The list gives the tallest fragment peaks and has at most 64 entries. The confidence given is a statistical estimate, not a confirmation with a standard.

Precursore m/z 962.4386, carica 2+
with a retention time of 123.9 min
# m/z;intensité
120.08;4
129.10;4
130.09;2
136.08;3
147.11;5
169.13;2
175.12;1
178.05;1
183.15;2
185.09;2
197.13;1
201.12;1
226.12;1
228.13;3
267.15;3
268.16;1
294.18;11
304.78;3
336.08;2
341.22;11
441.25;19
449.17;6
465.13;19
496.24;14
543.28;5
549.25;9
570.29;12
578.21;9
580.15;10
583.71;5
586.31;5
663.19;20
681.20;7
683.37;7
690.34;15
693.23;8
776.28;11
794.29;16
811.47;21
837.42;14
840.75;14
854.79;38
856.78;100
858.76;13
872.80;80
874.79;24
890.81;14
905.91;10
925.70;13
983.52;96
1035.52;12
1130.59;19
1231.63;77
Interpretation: IPSC[Trioxidation]EDTFGDKLEFFK
ID confidence: 85%
Lower-ranked matches: something else (15%)
Elemental formula: C86H126N18O30S; Calculated mass: 1922.8608 Da; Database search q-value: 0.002; Measured neutral mass: 1922.863 Da
Fragment assignments: 147.11 -> y1 +K, 294.18 -> y2 +F, 441.25 -> y3 +F, 570.29 -> y4 +E, 683.37 -> y5 +L, 811.47 -> y6 +K, 983.52 -> y8 +GD, 1130.59 -> y9 +F, 1231.63 -> y10 +T, 905.91 -> y15++, 449.17 -> b4, 578.21 -> b5 +E, 693.23 -> b6 +D, 794.29 -> b7 +T, 129.10 -> y1-H2O, 130.09 -> y1-NH3, 776.28 -> b7-H2O, 183.15 -> a2, 185.09 -> PS internal, 465.13 -> PSC[Trioxidation]E internal, 681.20 -> PSC[Trioxidation]EDT internal, 120.08 -> imm. F

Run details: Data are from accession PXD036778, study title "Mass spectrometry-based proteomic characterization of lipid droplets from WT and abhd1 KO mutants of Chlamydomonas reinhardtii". In terms of species, the sample is from Chlamydomonas reinhardtii. Lipid droplets were isolated from nitrogen-starved Chlamydomonas reinhardtii wild type and two abhd1 insertional knockout mutants. Label-free proteomics compares the LD protein composition between the mutants and wild type, with three replicates each. Recorded for this sample: material: isolated lipid droplets; treatment: nitrogen starvation; genotype: abhd1-1 knockout. Protease used: trypsin. The instrument was Q Exactive HF.